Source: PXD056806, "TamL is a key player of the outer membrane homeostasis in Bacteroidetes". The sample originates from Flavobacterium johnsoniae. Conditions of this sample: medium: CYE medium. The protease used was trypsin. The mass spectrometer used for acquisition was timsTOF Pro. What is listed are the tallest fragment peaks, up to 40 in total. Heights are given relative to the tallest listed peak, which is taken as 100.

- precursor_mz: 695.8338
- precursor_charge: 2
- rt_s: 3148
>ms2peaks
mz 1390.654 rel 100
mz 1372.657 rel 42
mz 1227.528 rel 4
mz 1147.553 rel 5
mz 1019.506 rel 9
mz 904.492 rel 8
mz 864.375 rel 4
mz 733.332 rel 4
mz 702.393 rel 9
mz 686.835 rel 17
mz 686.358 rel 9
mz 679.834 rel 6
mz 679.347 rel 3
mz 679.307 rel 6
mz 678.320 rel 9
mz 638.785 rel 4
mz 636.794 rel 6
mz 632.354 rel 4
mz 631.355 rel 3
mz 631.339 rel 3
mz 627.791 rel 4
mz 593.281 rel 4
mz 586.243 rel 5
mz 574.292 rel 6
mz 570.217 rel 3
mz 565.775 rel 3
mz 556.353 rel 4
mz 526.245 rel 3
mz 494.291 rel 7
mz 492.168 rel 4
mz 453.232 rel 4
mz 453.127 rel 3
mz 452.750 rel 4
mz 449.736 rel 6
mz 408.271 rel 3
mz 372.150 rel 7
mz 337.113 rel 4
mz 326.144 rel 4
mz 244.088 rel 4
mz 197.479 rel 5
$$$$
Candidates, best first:
1. ENQDTTAHSFLK - 0.99
Mods: none | Elemental formula: C59H91N17O22 | Precursor error: +0.4 ppm | Bond coverage: 6 of 11 | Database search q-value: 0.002 | Precursor neutral mass: 1389.653 Da | Order not fixed by the main ion series: E1-N2, S9-K12
Explained peaks: 372.15 (b3+), 452.75 (y8++), 494.29 (y4+), 565.78 (y10-NH3++), 570.22 (b5-H2O+), 574.29 (y10++), 631.36 (y5+), 686.84 (precursor-H2O++), 702.39 (y6+), 904.49 (y8+), 1019.51 (y9+), 1147.55 (y10+), 1227.53 (b11-NH3+), 1390.65 (precursor+)